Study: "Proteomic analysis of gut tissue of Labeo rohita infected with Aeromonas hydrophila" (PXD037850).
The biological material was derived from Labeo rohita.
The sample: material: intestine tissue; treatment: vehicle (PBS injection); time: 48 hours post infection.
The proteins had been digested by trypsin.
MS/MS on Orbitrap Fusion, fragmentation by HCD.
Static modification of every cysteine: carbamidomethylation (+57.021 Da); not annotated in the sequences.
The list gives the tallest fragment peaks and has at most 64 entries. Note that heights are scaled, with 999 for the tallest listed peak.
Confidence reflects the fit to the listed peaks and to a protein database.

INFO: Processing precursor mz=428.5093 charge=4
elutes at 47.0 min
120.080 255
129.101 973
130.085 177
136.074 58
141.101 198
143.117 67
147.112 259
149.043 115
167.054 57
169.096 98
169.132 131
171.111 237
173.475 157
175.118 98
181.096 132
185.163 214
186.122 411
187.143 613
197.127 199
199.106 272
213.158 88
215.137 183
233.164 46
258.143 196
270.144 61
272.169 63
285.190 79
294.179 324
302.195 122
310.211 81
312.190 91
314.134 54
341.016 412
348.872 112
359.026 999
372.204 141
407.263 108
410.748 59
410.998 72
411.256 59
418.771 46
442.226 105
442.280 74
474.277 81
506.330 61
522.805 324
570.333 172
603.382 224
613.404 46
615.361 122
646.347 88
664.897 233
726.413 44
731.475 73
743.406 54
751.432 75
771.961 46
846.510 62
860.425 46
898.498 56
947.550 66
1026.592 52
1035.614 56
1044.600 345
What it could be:
1. APTIVGKPTDKPVLFK	0.99
Mods: none; Formula: C81H135N19O21; Monoisotopic mass: 1710.0080 Da; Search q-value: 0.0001; Observed mass: 1710.008 Da
Peaks accounted for: 147.112 y1 | 294.179 y2 | 407.263 y3 | 506.330 y4 | 603.382 y5 | 302.195 y5^2+ | 731.475 y6 | 846.510 y7 | 947.550 y8 | 474.277 y8^2+ | 1044.600 y9 | 522.805 y9^2+ | 348.872 y9^3+ | 615.361 y11^2+ | 664.897 y12^2+ | 771.961 y14^2+ | 410.748 y15^4+ | 169.096 b2 | 270.144 b3 | 129.101 y1-H2O | 130.085 y1-NH3 | 1026.592 y9-H2O | 141.101 a2 | 285.190 internal VGK | 310.211 internal PVL | 312.190 internal PTI | 314.134 internal PTD | 411.256 internal PTIV | 442.226 internal KPTD | 120.080 immonium F | 410.998 y15^4+ M+1